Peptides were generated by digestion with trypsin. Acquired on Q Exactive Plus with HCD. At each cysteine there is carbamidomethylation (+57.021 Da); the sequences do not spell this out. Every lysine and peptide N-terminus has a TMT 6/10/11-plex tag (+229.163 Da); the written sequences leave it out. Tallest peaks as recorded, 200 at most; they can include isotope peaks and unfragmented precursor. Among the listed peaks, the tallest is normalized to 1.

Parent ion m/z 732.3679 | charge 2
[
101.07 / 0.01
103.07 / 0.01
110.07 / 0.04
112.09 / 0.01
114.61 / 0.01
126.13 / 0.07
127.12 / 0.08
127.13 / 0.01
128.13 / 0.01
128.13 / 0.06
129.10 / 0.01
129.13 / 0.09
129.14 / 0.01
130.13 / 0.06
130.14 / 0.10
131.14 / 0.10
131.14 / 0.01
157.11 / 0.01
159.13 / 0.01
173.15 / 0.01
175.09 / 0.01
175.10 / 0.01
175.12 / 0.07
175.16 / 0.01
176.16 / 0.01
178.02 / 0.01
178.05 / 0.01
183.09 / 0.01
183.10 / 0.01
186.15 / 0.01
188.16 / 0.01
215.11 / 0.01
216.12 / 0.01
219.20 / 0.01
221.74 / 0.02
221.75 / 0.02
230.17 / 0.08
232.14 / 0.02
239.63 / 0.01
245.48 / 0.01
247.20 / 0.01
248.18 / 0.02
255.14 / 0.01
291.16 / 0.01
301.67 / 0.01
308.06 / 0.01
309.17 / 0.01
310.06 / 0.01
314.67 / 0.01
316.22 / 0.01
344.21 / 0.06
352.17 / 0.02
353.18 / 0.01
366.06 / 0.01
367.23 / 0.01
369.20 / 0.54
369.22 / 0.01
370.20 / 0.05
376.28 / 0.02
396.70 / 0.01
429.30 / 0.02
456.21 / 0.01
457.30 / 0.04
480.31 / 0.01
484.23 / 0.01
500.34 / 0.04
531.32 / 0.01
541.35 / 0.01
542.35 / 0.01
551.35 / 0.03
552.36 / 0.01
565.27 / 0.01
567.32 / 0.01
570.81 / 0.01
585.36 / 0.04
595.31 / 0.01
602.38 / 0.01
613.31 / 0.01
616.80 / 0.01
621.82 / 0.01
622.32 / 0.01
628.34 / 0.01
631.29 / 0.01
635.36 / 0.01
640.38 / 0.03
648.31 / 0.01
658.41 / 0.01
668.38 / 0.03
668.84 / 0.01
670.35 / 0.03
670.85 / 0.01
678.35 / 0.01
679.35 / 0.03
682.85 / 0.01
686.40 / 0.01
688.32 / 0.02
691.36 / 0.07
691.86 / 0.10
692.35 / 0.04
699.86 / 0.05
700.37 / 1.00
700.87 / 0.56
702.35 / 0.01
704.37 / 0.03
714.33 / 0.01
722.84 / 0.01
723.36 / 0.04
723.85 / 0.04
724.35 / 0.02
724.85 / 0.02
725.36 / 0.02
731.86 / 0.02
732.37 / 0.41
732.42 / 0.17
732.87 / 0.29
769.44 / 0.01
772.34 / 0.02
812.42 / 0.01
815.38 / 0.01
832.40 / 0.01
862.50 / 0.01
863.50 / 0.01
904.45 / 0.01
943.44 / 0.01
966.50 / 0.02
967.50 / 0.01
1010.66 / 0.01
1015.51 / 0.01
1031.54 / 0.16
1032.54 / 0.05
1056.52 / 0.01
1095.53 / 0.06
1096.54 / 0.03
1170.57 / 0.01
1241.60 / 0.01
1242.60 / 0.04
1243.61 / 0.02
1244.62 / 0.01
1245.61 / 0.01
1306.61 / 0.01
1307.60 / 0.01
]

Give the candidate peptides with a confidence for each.
NLQTM[Oxidation]FDHGR
Certainty: 0.99

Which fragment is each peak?
101.07: imm. Q
110.07: imm. H
112.09: imm. R-NH3
126.13: reporter
127.12: reporter
127.13: reporter
128.13: reporter
128.13: reporter
129.13: reporter
129.14: reporter
130.13: reporter
130.14: reporter
131.14: reporter
131.14: reporter
157.11: y1-H2O
175.12: y1
215.11: y2-NH3
230.17: intact tag
232.14: y2
316.22: a1
344.21: b1
352.17: y3-NH3
353.18: y3-NH3 iso1
369.20: y3
370.20: y3 iso1
429.30: a2
457.30: b2
484.23: y4
585.36: b3
616.80: b8²⁺
631.29: y5
658.41: a4
686.40: b4
700.37: p-CH4SO²⁺
700.87: p-CH4SO²⁺ iso1
714.33: y6-CH4SO
723.36: p-H2O²⁺
723.85: p-NH3²⁺
724.35: p-NH3²⁺ iso1
724.85: p-NH3²⁺ iso2
725.36: p-NH3²⁺ iso3
732.37: p²⁺
732.87: p²⁺ iso1
769.44: b5-CH4SO
815.38: y7-CH4SO
943.44: y8-CH4SO
1031.54: b7-CH4SO
1032.54: b7-CH4SO iso1
1056.52: y9-CH4SO
1095.53: b7
1096.54: b7 iso1

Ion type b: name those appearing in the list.
b1, b2, b3, b4, b7 and b8.

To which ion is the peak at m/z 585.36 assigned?
Peak at m/z 585.36, assigned b3: the first 3 residues (NLQ), charge 1+.

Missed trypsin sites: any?
No missed sites.